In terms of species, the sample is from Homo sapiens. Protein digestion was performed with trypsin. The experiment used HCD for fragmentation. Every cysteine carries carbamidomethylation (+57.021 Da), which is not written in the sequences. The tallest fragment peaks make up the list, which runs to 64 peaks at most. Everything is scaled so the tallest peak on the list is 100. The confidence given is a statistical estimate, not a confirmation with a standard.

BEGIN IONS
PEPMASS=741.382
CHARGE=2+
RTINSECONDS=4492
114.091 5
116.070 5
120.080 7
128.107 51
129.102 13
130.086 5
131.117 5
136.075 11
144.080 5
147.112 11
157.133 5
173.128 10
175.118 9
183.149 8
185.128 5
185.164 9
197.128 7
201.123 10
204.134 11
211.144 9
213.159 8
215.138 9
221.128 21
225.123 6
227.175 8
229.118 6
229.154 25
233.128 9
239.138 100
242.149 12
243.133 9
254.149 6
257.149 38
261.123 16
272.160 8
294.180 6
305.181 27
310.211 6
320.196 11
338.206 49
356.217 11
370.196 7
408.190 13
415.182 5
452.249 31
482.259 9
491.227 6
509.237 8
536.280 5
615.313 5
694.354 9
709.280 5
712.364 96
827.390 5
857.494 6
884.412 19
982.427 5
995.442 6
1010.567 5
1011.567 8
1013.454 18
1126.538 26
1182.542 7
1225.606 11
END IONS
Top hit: (ac)-LTVLEGDPYFTGK
Confidence in the match: 99%
Chemical formula: C69H104N14O22; Theoretical neutral mass: 1480.7450 Da; Protein match: Titin (TTN, Q8WZ42); Location: 12938-12950; Organism: Homo sapiens
What each peak is:
immonium F 120.080
a1 128.107
y1-H2O 129.102
y1-NH3 130.086
immonium Y 136.075
y1 147.112
int. TV-CO 173.128
int. VL-CO 185.164
int. TV 201.123
y2 204.134
int. VL 213.159
int. LE-CO 215.138
int. LE-H2O 225.123
a2 229.154
int. PY-CO 233.128
b2-H2O 239.138
int. LE 243.133
b2 257.149
int. PY 261.123
y3 305.181
b3-H2O 338.206
b3 356.217
int. PYF 408.190
int. LEGD 415.182
y4 452.249
int. PYFT 509.237
y5 615.313
y6-H2O 694.354
y6 712.364
y7 827.390
y8 884.412
y9-H2O 995.442
y9 1013.454
y10 1126.538
y11 1225.606